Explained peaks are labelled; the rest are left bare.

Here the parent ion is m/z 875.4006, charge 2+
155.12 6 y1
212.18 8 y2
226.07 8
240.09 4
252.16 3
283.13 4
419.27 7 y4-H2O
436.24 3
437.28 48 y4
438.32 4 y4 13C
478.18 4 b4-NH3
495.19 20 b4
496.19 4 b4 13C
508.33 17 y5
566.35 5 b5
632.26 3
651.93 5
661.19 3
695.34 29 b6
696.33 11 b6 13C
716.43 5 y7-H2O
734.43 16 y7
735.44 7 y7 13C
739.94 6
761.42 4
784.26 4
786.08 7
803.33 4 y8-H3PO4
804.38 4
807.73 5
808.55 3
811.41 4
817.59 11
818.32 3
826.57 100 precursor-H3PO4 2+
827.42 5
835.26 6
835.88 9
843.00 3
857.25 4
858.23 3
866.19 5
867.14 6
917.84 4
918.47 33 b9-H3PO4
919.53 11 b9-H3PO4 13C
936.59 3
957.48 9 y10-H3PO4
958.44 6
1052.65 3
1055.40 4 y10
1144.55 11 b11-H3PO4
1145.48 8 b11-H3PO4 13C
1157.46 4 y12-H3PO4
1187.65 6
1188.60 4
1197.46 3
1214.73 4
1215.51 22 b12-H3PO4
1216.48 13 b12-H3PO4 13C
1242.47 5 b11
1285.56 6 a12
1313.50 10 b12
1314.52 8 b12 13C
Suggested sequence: R[Label:13C(6)15N(4)]VNDAEPGS[Phospho]PEAPQGK[Label:13C(6)15N(2)] (confidence 99%)
Modifications: a heavy SILAC label on R1, phosphorylation on S9 and a heavy SILAC label on K16
Precursor error: +1.0 ppm
Bonds covered: 8 of 15
Protein match: ATP-dependent RNA helicase DDX51 (DDX51, Q8N8A6)
Neutral mass: 1748.787 Da

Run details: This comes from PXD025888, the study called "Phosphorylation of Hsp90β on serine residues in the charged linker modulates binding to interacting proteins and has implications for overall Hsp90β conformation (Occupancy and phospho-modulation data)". This sample is of Homo sapiens origin. Note that the instrument was Orbitrap Fusion. MS2 resolution: low (0.5 m/z tolerance).